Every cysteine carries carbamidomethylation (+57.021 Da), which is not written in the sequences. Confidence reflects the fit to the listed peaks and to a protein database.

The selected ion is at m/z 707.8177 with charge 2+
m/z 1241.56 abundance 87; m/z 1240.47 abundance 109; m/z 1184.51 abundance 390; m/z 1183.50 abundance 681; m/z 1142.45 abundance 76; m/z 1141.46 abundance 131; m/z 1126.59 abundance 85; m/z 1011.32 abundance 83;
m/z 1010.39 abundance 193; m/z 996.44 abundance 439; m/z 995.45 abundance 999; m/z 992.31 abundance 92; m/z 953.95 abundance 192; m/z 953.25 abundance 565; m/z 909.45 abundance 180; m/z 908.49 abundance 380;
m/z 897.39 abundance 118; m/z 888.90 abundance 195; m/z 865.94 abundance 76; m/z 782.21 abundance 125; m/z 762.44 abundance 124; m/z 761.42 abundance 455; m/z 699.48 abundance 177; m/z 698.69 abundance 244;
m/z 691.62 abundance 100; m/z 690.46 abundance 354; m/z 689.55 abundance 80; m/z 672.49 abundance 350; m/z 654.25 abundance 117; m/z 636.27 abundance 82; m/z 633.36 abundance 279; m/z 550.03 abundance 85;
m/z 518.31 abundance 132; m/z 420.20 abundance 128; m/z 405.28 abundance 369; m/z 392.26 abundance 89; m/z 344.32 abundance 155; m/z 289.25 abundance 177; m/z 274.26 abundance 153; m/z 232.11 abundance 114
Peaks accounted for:
ion	m/z
b(2)	232.11
y(2)	274.26
b(3)	289.25
a(4)	392.26
y(3)	405.28
b(4)	420.20
y(4)	518.31
y(5)	633.36
b(6)-H2O	636.27
b(6)	654.25
y(11)++	672.49
precursor-H2O++	698.69
y(6)	761.42
y(6) isotope	762.44
b(7)	782.21
b(8)	897.39
y(7)	908.49
y(7) isotope	909.45
y(8)	995.45
y(8) isotope	996.44
b(9)	1010.39
b(9) isotope	1011.32
y(9)	1126.59
b(10)	1141.46
b(10) isotope	1142.45
y(10)	1183.50
y(10) isotope	1184.51
b(11)	1240.47
b(11) isotope	1241.56
Top candidate: ACGMSFQDLMVR
Assignment confidence: firm
PTMs: only the fixed ones | Calculated monoisotopic mass: 1413.6203 Da | Observed mass: 1413.621 Da | Residues the ladder does not order: none

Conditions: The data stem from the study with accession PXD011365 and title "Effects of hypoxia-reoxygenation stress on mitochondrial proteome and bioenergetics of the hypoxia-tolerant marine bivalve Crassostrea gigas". Sample source (organism): Magallana gigas. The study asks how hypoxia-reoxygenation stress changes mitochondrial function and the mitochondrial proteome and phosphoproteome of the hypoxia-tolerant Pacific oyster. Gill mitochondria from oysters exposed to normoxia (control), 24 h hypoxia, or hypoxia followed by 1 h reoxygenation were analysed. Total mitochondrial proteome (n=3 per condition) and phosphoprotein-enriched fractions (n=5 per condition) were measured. The sample: material: gill mitochondria; extract: phosphoprotein-enriched mitochondrial proteins. Protease used: trypsin. The fragment scans are low resolution (about ±0.5 m/z).